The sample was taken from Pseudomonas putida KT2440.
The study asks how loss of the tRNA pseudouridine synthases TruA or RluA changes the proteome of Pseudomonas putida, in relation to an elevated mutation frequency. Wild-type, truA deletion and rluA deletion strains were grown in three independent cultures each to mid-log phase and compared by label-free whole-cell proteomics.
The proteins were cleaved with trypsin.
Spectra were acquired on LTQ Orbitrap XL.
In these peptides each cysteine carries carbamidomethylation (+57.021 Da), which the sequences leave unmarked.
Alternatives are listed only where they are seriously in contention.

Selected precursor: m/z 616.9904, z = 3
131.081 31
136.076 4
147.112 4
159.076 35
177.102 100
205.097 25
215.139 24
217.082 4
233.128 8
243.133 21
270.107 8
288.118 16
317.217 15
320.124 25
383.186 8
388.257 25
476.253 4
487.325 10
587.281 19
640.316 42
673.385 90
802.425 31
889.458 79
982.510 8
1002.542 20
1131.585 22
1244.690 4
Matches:
  GFDATIIELSEGEVAGIK (prob. 0.99)
Calculated monoisotopic mass: 1847.9517 Da
Mass error: -1.2 ppm
Matched intensity: 79%
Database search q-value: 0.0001
From protein: Peptide chain release factor 2 (prfB, A0A140FW22)
Protein positions: 159-176
Species: Pseudomonas putida
Order taken from the database: G1-F2, A4-I7, G12-E13, G16-I17
Marked peaks: 147.112 [y1]; 177.102 [a2]; 205.097 [b2]; 215.139 [internal-TI]; 217.082 [internal-SE]; 243.133 [internal-IE]; 270.107 [internal-DAT-H2O]; 288.118 [internal-DAT]; 317.217 [y3]; 320.124 [b3]; 388.257 [y4]; 487.325 [y5]; 587.281 [b6-H2O]; 673.385 [y7]; 802.425 [y8]; 889.458 [y9]; 1002.542 [y10]; 1131.585 [y11]